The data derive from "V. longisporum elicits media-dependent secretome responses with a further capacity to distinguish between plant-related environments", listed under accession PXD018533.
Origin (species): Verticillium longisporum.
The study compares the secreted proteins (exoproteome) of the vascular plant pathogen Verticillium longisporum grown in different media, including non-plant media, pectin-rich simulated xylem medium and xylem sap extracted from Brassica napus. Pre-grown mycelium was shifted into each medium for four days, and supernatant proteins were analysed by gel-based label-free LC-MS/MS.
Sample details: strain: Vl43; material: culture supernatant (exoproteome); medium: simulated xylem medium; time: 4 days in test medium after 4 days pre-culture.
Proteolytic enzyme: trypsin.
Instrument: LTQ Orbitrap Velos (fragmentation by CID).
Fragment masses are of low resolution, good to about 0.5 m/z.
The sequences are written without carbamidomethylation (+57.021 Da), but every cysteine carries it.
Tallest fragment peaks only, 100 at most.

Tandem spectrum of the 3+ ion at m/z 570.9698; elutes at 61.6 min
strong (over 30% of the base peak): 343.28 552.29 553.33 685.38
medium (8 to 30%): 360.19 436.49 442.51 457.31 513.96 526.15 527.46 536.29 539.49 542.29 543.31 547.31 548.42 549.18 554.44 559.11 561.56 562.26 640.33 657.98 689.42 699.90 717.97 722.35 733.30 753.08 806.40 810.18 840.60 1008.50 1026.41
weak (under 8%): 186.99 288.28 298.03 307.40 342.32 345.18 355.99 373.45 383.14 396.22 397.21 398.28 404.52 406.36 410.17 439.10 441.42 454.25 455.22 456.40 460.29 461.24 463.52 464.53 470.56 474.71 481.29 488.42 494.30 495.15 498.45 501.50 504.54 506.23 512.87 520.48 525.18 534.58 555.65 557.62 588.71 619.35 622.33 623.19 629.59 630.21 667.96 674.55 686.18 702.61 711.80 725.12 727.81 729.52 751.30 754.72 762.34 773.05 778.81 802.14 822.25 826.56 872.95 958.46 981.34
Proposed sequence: SPLVGWLSWPNEGLR
Assignment confidence: confident, 99%
Mods: none; Monoisotopic mass: 1709.8889 Da; Error: -0.8 ppm; Share of listed intensity explained: 40%; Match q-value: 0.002
Interpreted peaks:
  343.28 y6 2+
  685.38 y6
  553.33 b10-H2O 2+
  1008.50 b9-H2O
  657.98 y11 2+
  536.29 y9 2+
  1026.41 b9
  640.33 b6
  436.49 y7 2+
  527.46 y9-H2O 2+
  840.60 b8
  457.31 y4-NH3
  562.26 b10 2+
  513.96 b9 2+
  397.21 b4
  958.46 y8
  454.25 b5
  345.18 y3
  298.03 b3
  288.28 y2